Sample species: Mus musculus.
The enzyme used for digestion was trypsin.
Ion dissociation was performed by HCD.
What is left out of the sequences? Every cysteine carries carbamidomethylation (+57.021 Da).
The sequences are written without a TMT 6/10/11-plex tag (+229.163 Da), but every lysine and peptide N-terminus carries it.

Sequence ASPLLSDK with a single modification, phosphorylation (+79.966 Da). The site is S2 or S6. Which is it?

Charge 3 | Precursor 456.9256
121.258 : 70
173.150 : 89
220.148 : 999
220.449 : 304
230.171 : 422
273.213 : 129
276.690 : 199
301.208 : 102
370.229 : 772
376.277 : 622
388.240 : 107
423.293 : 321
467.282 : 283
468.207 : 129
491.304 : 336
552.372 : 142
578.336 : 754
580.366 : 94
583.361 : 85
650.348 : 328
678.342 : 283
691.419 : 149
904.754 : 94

On the basis of y3 at 578.336, b4 at 678.342 and y4 at 691.419, the site that fits is S2, not S6. Answer: S2 (AS(ph)PLLSDK).

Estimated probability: 0.99
Explained peaks:
b2-H3PO4 370.229
y3 578.336
y1 376.277
tag ion 230.171
y2 491.304
a4 650.348
b3-H3PO4 467.282
b4 678.342
y4 691.419
b2 468.207
a1 273.213
b1 301.208
b4-H3PO4 580.366